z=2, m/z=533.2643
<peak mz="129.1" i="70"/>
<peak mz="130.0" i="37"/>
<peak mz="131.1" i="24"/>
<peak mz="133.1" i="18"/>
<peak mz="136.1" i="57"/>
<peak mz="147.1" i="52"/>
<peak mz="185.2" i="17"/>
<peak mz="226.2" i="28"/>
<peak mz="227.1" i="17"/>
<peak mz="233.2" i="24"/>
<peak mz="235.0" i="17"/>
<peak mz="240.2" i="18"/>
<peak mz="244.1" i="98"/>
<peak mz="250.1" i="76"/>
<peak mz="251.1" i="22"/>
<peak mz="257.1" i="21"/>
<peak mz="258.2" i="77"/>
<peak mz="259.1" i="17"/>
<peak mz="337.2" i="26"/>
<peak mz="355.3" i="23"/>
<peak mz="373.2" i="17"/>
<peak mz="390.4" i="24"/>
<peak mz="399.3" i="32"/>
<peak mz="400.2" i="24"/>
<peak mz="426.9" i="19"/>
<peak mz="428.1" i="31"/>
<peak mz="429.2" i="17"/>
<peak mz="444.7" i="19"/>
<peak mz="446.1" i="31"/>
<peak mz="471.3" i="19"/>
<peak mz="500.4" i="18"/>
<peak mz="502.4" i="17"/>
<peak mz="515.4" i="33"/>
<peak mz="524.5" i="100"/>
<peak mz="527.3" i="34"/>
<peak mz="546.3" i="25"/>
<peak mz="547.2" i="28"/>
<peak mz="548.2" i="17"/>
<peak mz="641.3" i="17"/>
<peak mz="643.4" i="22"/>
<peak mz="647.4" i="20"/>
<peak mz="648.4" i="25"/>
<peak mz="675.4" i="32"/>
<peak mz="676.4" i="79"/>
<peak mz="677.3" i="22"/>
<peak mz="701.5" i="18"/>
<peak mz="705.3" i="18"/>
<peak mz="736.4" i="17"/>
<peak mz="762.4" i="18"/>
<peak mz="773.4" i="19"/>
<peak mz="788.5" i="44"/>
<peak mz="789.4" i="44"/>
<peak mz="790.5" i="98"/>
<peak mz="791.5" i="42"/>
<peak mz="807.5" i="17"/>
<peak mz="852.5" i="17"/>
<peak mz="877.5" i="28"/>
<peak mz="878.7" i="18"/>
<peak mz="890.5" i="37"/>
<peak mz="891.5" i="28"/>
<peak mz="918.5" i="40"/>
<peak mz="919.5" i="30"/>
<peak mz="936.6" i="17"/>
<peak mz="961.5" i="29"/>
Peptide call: FEIVGEN[Deamidated]TR
Match confidence: strong, 85%
Modifications: deamidation on N7 | Calculated monoisotopic mass: 1064.5138 Da | Precursor error: +0.2 ppm | Precursor neutral mass: 1064.514 Da | Order not fixed by the main ion series: V4-G5, T8-R9
Annotation: 390.4 b3 | 471.3 b4-18 | 524.5 precursor-18^2 | 546.3 b5 | 647.4 a6 | 675.4 b6 | 676.4 y6 | 677.3 y6 M+1 | 762.4 a7 | 773.4 b7-17 | 789.4 y7 | 790.5 b7 | 791.5 b7 M+1 | 918.5 y8

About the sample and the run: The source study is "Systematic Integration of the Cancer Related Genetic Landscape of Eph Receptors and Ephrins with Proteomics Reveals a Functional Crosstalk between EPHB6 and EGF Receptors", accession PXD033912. Origin (species): Homo sapiens. The study builds a network of genetic interactions of Eph receptors and ephrins in cancer and validates it by focusing on EPHB6. Proximity biotinylation (BioID) in HEK293 cells compares EPHB6-BirA*-FLAG bait against a YFP-BirA*-FLAG control to find EPHB6-proximal proteins, such as ErbB family receptors. Sample details: strain: HEK293 Flp-In T-REx; material: cells; extract: streptavidin pulldown (BioID). Data acquired on Orbitrap Fusion. Fragment masses are of low resolution, good to about 0.5 m/z.